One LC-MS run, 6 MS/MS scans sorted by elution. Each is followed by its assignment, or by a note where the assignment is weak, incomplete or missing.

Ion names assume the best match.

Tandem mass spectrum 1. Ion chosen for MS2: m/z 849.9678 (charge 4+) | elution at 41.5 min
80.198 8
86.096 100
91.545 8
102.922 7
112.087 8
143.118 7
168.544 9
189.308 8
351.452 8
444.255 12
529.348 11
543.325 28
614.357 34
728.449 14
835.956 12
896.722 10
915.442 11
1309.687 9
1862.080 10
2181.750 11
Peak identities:
ion	m/z
y5	543.325
b3	444.255
b5	614.357
b12-17	1309.687
imm. L/I	86.096
imm. R-17	112.087
Suggested sequence: (itraq4)-EVALGENGIIEGAK(itraq4)PGTVLIDMSSIAPLASR
Estimated confidence: tentative
Observed mass: 3395.842 Da

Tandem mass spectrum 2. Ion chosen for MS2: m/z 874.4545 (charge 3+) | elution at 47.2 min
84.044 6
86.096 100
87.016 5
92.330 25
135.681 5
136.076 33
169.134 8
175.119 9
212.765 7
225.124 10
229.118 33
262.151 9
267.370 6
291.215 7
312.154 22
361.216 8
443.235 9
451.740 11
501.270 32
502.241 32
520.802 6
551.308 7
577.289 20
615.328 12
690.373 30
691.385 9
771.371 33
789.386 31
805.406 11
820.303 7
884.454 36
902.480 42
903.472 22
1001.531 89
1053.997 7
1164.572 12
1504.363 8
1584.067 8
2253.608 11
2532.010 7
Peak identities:
ion	m/z
y1	175.119
y2	262.151
y3	361.216
y5	577.289
y6	690.373
y7	805.406
y9^2	501.270
y10	1164.572
b3	502.241
b4	615.328
b6	789.386
b7	902.480
b8	1001.531
b6-18	771.371
b7-18	884.454
int(DI)	229.118
int(PVD)	312.154
imm. E-18	84.044
imm. L/I	86.096
imm. Y	136.076
Suggested sequence: (itraq4)-QNDISSIVVELDYPVDISEVSR
Estimated confidence: confident
PTMs: an iTRAQ 4-plex tag on the N-terminus
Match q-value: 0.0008
Observed mass: 2620.342 Da
Residues the ladder does not order: Q1-D3, V9-D12, P14-V15, S18-E19

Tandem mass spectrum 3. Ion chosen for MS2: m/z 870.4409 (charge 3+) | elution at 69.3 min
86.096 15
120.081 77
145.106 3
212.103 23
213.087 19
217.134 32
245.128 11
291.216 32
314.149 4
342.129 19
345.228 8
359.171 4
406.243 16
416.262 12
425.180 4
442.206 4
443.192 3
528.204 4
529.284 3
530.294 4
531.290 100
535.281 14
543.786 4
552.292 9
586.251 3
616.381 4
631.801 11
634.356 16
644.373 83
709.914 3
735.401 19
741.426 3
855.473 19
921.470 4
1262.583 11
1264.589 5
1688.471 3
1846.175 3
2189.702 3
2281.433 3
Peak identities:
ion	m/z
y1	291.216
y2	406.243
y3	535.281
y4	634.356
y5	735.401
y6	921.470
y9	1262.583
y9^2	631.801
b2	345.228
b3	416.262
b4	531.290
b5	644.373
b6	741.426
b7	855.473
a5	616.381
int(PN)	212.103
int(PD)	213.087
int(PF-28)	217.134
int(PF)	245.128
int(PDE)	342.129
int(PNF)	359.171
int(PFPDE)	586.251
imm. L/I	86.096
imm. F	120.081
Suggested sequence: (itraq4)-SLADLPNFTPFPDEWTVEDK(itraq4)
Estimated confidence: confident
PTMs: an iTRAQ 4-plex tag on the N-terminus and an iTRAQ 4-plex tag on K20
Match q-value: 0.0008
Observed mass: 2608.301 Da
Residues the ladder does not order: S1-L2, F8-F11, P12-E14

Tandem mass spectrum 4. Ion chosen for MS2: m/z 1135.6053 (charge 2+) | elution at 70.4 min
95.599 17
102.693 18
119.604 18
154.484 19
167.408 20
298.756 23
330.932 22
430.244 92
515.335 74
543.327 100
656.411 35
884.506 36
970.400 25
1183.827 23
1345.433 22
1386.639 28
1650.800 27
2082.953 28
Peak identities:
ion	m/z
b3	430.244
b4	543.327
b5	656.411
b7	884.506
Suggested sequence: (itraq4)-IDGILLDLGVSSPQLDDAER
Estimated confidence: tentative
Observed mass: 2269.196 Da

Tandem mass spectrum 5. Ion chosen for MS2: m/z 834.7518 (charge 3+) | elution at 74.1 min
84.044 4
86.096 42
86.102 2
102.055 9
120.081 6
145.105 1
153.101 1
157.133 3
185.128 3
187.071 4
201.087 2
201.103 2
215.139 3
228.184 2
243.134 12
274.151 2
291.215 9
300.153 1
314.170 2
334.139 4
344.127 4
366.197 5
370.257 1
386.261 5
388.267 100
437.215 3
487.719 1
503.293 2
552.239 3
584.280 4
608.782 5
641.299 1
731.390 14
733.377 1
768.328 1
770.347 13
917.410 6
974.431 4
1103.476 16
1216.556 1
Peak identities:
ion	m/z
y1	291.215
y2	388.267
y3	503.293
y5	731.390
y5^2	366.197
b1	274.151
b2	437.215
b3	584.280
b4	641.299
b5	770.347
b6	917.410
b7	974.431
b8	1103.476
b9	1216.556
y2-18	370.257
int(AI-28)	157.133
int(AI)	185.128
int(GE)	187.071
int(EA)	201.087
int(EI-28)	215.139
int(EI)	243.134
int(GEI)	300.153
int(IEA)	314.170
int(FGE)	334.139
int(PMD)	344.127
imm. E-18	84.044
imm. L/I	86.096
imm. E	102.055
imm. F	120.081
Suggested sequence: (itraq4)-EYFGEFGEIEAIELPMDPK(itraq4)
Estimated confidence: confident
PTMs: an iTRAQ 4-plex tag on the N-terminus and an iTRAQ 4-plex tag on K19
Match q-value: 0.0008
Observed mass: 2501.234 Da
Residues the ladder does not order: E10-L14, P15-M16

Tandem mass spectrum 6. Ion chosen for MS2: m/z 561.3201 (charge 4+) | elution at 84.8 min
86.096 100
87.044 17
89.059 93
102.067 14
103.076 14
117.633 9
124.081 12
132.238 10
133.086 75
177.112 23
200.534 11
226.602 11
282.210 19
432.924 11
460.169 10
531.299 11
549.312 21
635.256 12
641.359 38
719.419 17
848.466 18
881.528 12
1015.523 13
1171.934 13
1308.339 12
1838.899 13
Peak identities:
ion	m/z
y2^2	282.210
y9^2	641.359
b4	549.312
b6	719.419
b7	848.466
b4-18	531.299
imm. L/I	86.096
Suggested sequence: (itraq4)-FASVLGEIAADFAQDK(itraq4)K(itraq4)
Estimated confidence: fairly confident
PTMs: an iTRAQ 4-plex tag on the N-terminus, an iTRAQ 4-plex tag on K16 and an iTRAQ 4-plex tag on K17
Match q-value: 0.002
Observed mass: 2241.251 Da
Residues the ladder does not order: F1-V4, L5-G6, A9-D15

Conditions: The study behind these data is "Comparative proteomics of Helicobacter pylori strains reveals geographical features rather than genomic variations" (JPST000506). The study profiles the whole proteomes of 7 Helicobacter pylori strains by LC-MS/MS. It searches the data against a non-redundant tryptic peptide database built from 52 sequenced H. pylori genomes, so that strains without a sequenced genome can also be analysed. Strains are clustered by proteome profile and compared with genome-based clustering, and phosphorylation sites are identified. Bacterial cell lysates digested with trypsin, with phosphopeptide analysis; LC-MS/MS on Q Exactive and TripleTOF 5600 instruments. Peptides were generated by digestion with trypsin.